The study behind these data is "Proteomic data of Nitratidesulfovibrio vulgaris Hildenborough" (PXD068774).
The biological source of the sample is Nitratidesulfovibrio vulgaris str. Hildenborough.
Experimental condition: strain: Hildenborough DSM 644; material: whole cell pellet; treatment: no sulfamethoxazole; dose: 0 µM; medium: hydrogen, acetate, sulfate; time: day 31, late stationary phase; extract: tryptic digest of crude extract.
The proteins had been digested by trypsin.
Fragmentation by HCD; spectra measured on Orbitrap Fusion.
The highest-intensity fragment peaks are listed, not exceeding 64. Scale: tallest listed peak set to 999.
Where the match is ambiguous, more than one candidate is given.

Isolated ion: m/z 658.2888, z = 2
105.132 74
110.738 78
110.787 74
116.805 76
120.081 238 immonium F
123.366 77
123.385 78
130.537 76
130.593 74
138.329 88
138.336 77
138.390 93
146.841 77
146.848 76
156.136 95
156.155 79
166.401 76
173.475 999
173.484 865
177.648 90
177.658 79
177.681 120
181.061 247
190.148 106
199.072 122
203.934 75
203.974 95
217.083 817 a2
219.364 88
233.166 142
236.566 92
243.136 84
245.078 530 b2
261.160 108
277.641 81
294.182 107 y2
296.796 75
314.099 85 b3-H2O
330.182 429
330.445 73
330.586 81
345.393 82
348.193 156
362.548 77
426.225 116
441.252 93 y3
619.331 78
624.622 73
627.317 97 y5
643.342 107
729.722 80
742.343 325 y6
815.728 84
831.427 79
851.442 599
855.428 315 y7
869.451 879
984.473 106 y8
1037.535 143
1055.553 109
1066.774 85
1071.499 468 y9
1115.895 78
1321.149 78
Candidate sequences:
* DESELDDAFFK (99%)
Molecular formula: C58H82N12O23; Calculated monoisotopic mass: 1314.5616 Da; Taxon: Nitratidesulfovibrio vulgaris; Observed mass: 1314.563 Da; Residues whose order the peaks leave open: D1-E2, D7-A8, F10-K11